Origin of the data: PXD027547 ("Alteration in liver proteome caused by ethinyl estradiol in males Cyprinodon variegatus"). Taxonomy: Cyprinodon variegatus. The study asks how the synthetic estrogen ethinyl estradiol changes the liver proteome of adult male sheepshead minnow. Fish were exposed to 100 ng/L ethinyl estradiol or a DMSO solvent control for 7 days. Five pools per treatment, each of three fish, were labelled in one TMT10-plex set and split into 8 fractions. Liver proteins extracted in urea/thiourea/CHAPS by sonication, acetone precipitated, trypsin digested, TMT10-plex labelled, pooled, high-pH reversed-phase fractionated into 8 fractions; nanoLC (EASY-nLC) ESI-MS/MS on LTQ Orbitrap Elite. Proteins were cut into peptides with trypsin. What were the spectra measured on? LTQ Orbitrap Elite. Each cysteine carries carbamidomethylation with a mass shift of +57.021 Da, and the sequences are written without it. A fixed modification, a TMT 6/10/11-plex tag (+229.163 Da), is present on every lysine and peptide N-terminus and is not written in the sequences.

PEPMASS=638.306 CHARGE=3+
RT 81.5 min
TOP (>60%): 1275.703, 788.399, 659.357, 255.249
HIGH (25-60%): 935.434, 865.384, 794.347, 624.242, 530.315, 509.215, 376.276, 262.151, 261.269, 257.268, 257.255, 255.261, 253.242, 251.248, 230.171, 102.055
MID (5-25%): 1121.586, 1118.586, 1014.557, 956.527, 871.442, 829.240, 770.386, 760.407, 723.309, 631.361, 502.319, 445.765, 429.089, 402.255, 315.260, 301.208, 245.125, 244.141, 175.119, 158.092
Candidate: ATQEEM[+15.9949]LAAVDSCSR
Match probability: 0.99
PTMs: oxidation on M6; Chemical formula: C73[13C]4H130N21[15N]O30S2; Cleavages seen: 13 of 14; Protein: Methylmalonate-semialdehyde/malonate-semialdehyde dehydrogenase [acylating], mitochondrial (A0A3Q2EJU0); Protein's organism: Cyprinodon variegatus; Order not shown by the fragments: S12-C13
Annotated peaks: 102.055 [E immonium], 158.092 [y1-NH3], 175.119 [y1], 230.171 [tag ion], 244.141 [y2-H2O], 245.125 [y2-NH3], 262.151 [y2], 301.208 [b1], 402.255 [b2], 502.319 [a3], 509.215 [y4], 530.315 [b3], 624.242 [y5], 631.361 [a4], 659.357 [b4], 723.309 [y6], 760.407 [a5], 770.386 [b5-H2O], 788.399 [b5], 794.347 [y7], 865.384 [y8], 871.442 [b6-CH4SO], 935.434 [b6]